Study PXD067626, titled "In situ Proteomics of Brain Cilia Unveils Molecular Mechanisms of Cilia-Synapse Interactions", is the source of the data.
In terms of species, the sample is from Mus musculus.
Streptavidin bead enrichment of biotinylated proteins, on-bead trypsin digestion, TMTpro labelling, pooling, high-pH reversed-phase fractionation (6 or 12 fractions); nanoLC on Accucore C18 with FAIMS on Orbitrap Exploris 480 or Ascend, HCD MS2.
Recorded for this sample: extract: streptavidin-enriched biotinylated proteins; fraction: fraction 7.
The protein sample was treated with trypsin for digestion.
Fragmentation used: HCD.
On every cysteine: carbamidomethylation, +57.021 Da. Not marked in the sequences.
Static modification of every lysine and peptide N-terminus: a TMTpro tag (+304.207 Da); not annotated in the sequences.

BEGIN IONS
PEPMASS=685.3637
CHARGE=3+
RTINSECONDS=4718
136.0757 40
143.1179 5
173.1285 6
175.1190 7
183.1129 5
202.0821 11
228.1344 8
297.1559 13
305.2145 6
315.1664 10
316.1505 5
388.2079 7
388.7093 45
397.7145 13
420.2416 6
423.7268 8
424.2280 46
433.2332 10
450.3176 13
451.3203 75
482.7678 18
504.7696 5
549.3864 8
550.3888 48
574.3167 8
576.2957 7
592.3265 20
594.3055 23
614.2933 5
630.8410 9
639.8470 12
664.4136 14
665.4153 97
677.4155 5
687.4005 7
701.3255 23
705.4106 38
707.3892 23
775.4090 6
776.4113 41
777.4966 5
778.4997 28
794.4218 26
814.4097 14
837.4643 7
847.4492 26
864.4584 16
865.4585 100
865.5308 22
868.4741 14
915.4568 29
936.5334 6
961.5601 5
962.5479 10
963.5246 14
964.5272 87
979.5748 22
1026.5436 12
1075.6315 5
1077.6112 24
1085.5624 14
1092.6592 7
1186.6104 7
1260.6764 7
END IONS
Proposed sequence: EASIYTGITLSEYFR
Confidence in the match: near certain, 99%
Mods: only the fixed ones
Calculated monoisotopic mass: 2053.0693 Da
Taxon: Mus musculus
Neutral mass: 2053.069 Da
Residues the ladder does not order: E1-S3, E12-F14
Peak identities: 136.0757 imm. Y; 175.1190 y1; 305.2145 whole tag; 574.3167 b3-H2O; 592.3265 b3; 614.2933 y4; 677.4155 a4; 687.4005 b4-H2O; 701.3255 y5; 705.4106 b4; 814.4097 y6; 868.4741 b5; 915.4568 y7; 1026.5436 b7; 1085.5624 y9; 1186.6104 y10